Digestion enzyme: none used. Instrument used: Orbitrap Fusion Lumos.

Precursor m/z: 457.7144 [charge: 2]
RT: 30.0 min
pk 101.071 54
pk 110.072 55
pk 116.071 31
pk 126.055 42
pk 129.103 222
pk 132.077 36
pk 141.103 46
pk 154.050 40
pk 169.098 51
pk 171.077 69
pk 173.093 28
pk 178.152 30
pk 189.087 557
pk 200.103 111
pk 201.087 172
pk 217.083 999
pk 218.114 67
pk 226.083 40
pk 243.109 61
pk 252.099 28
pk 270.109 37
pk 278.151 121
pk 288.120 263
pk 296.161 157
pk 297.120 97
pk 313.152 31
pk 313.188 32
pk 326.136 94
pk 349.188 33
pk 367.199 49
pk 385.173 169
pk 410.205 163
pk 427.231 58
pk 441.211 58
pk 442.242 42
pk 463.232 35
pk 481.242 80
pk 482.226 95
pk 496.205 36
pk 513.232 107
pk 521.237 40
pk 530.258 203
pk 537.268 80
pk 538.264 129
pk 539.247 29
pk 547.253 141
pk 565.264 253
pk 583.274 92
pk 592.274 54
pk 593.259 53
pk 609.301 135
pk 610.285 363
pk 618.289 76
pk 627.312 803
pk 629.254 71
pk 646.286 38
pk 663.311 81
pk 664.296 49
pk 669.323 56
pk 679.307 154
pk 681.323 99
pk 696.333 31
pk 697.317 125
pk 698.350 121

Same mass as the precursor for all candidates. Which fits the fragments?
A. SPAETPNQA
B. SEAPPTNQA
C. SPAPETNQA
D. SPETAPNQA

Candidate B.

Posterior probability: 99%
Labelled peaks:
Imm-Q	101.071
int AP-CO	141.103
int AP	169.098
a2	189.087
y2-H2O	200.103
y2-NH3	201.087
b2	217.083
y2	218.114
int NQ	243.109
b3-H2O	270.109
int PPT-H2O	278.151
b3	288.120
int PPT	296.161
int PTN	313.152
int APPT	367.199
b4	385.173
int PPTN	410.205
int PTNQ	441.211
b5	482.226
y5-NH3	513.232
y5	530.258
int PPTNQ	538.264
b6-H2O	565.264
b6	583.274
y6-H2O	609.301
y6-NH3	610.285
y6	627.312
a7	669.323
b7-H2O	679.307
y7-NH3	681.323
b7	697.317
y7	698.350